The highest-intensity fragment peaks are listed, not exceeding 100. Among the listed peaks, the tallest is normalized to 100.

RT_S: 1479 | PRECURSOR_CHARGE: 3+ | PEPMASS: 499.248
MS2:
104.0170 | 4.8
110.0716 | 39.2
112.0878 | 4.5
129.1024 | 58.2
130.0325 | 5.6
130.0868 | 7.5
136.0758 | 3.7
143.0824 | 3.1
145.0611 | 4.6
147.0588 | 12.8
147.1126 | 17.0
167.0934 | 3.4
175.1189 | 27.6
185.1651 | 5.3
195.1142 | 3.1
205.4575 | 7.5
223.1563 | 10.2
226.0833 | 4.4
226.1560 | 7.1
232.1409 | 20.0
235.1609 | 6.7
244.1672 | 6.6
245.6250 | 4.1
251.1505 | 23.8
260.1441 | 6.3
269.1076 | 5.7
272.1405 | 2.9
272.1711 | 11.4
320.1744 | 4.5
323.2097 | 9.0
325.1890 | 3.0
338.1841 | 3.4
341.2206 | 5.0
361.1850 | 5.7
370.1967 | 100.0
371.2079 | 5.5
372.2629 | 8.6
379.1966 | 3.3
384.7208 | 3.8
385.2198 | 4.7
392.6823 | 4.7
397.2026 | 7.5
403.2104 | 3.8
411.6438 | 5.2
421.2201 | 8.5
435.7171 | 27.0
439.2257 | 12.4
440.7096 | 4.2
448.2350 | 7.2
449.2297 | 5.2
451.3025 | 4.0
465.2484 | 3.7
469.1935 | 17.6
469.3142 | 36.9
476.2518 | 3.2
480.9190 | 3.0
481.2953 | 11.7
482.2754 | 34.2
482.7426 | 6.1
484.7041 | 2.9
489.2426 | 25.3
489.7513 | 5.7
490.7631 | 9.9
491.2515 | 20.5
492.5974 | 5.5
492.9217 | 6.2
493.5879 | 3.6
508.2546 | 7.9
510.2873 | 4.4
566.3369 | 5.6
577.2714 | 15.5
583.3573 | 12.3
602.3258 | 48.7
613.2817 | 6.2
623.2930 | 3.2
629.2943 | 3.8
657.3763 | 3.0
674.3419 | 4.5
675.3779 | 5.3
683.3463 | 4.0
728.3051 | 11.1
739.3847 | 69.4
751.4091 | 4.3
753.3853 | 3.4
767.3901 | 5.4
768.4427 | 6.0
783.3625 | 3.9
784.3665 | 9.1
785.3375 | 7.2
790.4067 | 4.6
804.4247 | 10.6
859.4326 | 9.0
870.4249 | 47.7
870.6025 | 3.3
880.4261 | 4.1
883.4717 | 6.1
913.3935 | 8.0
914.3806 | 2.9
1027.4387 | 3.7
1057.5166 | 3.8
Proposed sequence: HLSTC(pam)DGQNPPKK
How sure: fairly high
Modifications: propionamide on C5; Taxon: Homo sapiens; Precursor neutral mass: 1494.722 Da
Annotation: 147.1126 -> y1 +K, 372.2629 -> y3 +PK, 469.3142 -> y4 +P, 235.1609 -> y4 2+, 583.3573 -> y5 +N, 768.4427 -> y7 +GQ, 384.7208 -> y7 2+, 883.4717 -> y8 +D, 1057.5166 -> y9 +C(pam), 623.2930 -> y11 2+ +ST, 251.1505 -> b2 +HL, 338.1841 -> b3 +S, 439.2257 -> b4 +T, 613.2817 -> b5 +C(pam), 728.3051 -> b6 +D, 785.3375 -> b7 +G, 913.3935 -> b8 +Q, 1027.4387 -> b9 +N, 129.1024 -> y1-H2O, 130.0868 -> y1-NH3, 451.3025 -> y4-H2O, 566.3369 -> y5-NH3, 751.4091 -> y7-NH3, 320.1744 -> b3-H2O, 421.2201 -> b4-H2O, 223.1563 -> a2, 323.2097 -> int. PPK, 110.0716 -> immonium H

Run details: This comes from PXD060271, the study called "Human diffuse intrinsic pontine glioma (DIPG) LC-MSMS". Species: Homo sapiens. Sample details: material: cells; extract: anti-Flag immunoprecipitation. The sample was digested using trypsin. Acquisition: HCD on Q Exactive HF.